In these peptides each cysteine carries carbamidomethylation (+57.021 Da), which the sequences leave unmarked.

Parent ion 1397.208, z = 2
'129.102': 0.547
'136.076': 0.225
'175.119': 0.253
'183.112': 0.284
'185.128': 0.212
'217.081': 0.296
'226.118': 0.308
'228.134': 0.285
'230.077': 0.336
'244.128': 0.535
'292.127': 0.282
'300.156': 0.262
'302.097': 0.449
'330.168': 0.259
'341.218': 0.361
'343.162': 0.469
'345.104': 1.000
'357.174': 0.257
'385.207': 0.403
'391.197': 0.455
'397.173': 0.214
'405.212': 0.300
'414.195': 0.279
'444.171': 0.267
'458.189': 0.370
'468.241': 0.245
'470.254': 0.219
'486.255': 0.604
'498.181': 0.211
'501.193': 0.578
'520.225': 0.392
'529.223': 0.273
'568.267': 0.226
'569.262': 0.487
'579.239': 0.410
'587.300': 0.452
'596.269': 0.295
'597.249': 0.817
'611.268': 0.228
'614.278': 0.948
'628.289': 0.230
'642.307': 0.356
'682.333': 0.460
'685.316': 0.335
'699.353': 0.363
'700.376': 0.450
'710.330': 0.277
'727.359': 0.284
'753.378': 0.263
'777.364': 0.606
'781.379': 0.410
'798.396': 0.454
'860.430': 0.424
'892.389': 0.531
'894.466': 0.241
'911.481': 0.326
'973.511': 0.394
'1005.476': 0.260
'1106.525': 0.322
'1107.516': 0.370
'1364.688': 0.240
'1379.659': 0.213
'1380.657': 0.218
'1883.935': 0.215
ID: LGVDNDIALLNYLSSVTIDKEIN(+0.98)GES - 85%; else anything else - 15%
Calculated mass: 2792.3968 Da
Matched intensity: 52%
Bond coverage: 11 of 25
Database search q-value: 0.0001
Protein match: Transcriptional regulatory protein RcsB (rcsB, B4EZ27)
Location: 193-218
Peaks accounted for: 345.104 is int(DND), 614.278 is b6, 597.249 is b6-NH3, 777.364 is y7, 486.255 is int(IDKE), 892.389 is y8, 343.162 is int(NDI), 391.197 is int(LNY), 798.396 is b8, 302.097 is int(N(+0.98)GE), 781.379 is b8-NH3, 385.207 is b4, 520.225 is y5, 458.189 is int(DNDI), 341.218 is int(LLN), 911.481 is b9, 1106.525 is y10, 217.081 is y2-H2O, 596.269 is b6-H2O, 727.359 is b7, 414.195 is int(NDIA), 710.330 is b7-NH3, 444.171 is int(VDND), 300.156 is int(DIA), 1005.476 is y9, 330.168 is int(TID), 894.466 is b9-NH3, 136.076 is imm(Y), 1380.657 is y13 iso1, 1379.659 is y13

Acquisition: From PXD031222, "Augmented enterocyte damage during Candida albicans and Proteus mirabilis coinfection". The study's record names Candida albicans and Proteus mirabilis HI4320. Sample details: strain: HI4320; medium: KBM cell culture medium; treatment: none (unconditioned medium); time: 5 h. Protease for the digest: trypsin. Which instrument? Q Exactive HF.